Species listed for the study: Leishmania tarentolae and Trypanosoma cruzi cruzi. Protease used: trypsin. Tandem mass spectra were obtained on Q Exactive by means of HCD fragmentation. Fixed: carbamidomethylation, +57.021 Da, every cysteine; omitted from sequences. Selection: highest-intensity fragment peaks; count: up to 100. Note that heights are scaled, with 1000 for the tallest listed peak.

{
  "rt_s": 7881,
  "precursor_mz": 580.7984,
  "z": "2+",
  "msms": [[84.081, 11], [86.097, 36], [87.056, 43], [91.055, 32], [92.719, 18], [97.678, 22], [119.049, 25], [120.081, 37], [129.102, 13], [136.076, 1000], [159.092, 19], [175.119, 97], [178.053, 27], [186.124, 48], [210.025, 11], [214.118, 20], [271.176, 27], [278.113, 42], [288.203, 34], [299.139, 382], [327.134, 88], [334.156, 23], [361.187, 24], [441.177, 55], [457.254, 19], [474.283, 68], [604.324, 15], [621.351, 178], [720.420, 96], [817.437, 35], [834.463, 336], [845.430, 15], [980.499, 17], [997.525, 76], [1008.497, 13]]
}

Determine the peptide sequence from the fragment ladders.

The precursor's neutral mass is 1159.582 Da, given m/z 580.7984 and charge 2+.

The y ions, taken from the C-terminus, build up from water plus a proton (19.018):
y1 175.119: +156.101 = R
y2 288.203: +113.084 = L/I
y3 474.283: +186.080 = W
y4 621.351: +147.068 = F
y5 720.420: +99.069 = V
y6 834.463: +114.043 = N
y7 997.525: +163.062 = Y
Going from the last y ion to the whole peptide (MH+): 163.06 = Y

b ions in order from the N-terminus, measured from a proton (1.007):
b2 327.134: +326.127 = tentatively Y + Y
b3 441.177: +114.043 = N

Spectrum assigned to YYNVFWIR (calc. 1159.581 Da). Caveat: nothing in these steps tells L from I.

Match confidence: 0.99
Annotated peaks: 86.097 -> imm. L/I, 87.056 -> imm. N, 120.081 -> imm. F, 136.076 -> imm. Y, 159.092 -> imm. W, 175.119 -> y1, 186.124 -> internal NV-CO, 214.118 -> internal NV, 271.176 -> y2-NH3, 278.113 -> internal YN, 288.203 -> y2, 299.139 -> a2, 327.134 -> b2, 334.156 -> internal FW, 361.187 -> internal NVF, 441.177 -> b3, 457.254 -> y3-NH3, 474.283 -> y3, 604.324 -> y4-NH3, 621.351 -> y4, 720.420 -> y5, 817.437 -> y6-NH3, 834.463 -> y6, 980.499 -> y7-NH3, 997.525 -> y7